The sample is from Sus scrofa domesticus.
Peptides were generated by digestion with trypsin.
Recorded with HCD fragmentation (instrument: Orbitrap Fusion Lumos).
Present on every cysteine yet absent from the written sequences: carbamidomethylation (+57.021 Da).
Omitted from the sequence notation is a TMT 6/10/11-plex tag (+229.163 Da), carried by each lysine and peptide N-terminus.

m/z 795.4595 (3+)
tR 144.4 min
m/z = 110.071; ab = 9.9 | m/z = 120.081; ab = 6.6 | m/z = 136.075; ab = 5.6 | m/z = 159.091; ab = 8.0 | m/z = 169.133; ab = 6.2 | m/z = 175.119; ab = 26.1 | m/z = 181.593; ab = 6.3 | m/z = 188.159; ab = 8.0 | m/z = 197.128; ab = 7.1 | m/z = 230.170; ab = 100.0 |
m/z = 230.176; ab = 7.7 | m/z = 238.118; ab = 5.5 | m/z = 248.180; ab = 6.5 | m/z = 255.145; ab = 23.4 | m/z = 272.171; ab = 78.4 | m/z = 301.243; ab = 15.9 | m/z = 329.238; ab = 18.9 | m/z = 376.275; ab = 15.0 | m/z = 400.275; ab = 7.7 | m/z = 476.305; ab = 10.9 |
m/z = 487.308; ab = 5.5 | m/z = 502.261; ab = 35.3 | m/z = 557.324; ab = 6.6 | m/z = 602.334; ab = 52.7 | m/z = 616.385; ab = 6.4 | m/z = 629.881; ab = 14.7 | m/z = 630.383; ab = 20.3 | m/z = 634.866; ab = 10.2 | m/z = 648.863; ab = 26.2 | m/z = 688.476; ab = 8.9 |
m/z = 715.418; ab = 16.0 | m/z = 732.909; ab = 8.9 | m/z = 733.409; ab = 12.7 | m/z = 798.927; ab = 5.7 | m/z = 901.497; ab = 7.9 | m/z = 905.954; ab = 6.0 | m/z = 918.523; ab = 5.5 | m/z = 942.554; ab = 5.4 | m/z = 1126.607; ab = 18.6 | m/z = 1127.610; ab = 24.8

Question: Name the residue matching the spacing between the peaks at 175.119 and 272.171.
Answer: Delta = 97.052; match: proline (P) (residue mass 97.053).

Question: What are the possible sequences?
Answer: VASDIWKPVLSIDTEPR (firm)

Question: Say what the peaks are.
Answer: cleaved tag = 230.170 | y2 = 272.171 | b4 = 602.334 | y4 = 502.261 | y1 = 175.119 | y10 13C = 1127.610 | y2-NH3 = 255.145 | b7++ 13C = 630.383 | b1 = 329.238 | y10 = 1126.607 | b5 = 715.418 | a1 = 301.243 | b7++ = 629.881 | imm(W) = 159.091 | b6 = 901.497 | b2 = 400.275 | int(PV) = 197.128 | int(PV-CO) = 169.133 | b3 = 487.308

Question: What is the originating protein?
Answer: Chromosome alignment-maintaining phosphoprotein 1 (A0A8D0IVY9), residues 529 to 545 (other genes whose proteins hold it: 2).